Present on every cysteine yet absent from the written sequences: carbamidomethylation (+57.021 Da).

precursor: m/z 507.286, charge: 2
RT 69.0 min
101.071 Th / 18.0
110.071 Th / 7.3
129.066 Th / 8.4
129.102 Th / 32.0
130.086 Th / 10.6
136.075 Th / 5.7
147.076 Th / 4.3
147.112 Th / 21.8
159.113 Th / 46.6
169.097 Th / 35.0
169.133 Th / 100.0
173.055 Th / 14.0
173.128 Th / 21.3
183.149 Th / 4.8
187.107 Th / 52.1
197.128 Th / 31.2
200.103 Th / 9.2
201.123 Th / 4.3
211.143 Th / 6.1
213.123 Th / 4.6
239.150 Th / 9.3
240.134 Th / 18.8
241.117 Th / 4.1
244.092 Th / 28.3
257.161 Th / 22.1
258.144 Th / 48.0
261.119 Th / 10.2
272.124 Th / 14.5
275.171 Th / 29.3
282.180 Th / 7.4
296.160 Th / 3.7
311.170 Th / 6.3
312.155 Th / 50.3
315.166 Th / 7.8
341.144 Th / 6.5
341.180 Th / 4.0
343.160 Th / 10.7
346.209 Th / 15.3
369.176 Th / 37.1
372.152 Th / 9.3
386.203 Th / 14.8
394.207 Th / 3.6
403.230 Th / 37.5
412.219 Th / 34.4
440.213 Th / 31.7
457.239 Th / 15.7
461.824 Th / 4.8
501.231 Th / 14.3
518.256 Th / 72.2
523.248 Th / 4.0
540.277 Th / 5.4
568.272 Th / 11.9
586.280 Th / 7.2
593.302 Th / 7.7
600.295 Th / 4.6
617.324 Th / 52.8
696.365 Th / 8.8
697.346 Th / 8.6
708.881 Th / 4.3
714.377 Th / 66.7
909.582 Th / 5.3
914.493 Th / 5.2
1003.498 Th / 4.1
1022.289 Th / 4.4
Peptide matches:
1. VSLPVDGAQK (confidence 99%)
Modifications: none; Formula: C44H76N12O15; Monoisotopic mass: 1012.5553 Da; Matched intensity: 84%; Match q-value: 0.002; Protein's organism: Mytilus galloprovincialis; Observed mass: 1012.557 Da
Peak annotations:
ion	m/z
y1	147.112
y2	275.171
y3	346.209
y4	403.230
y5	518.256
y6	617.324
y7	714.377
y9	914.493
b2	187.107
y1-18	129.102
y1-17	130.086
y2-18	257.161
y2-17	258.144
y4-17	386.203
y5-17	501.231
y6-17	600.295
y7-18	696.365
y7-17	697.346
b2-18	169.097
b3-18	282.180
a2	159.113
int. GA	129.066
int. PV-28	169.133
int. DG	173.055
int. SL-28	173.128
int. LP-28	183.149
int. PV	197.128
int. AQ	200.103
int. SL	201.123
int. LP	211.143
int. DGA	244.092
int. VDG	272.124
int. PVD	312.155
int. VDGA	343.160
int. PVDG	369.176
int. DGAQ	372.152
int. PVDGA	440.213
int. PVDGAQ	568.272
imm Q	101.071

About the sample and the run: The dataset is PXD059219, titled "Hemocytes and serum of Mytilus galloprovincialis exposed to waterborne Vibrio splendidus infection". Organism of origin: Mytilus galloprovincialis. Experimental condition: run type: fraction series; material: hemocytes; tmt mix: 5 control and 5 Vibrio splendidus infected pools; fraction: high pH fraction 1. enzyme=trypsin. The instrument used was LTQ Orbitrap Elite.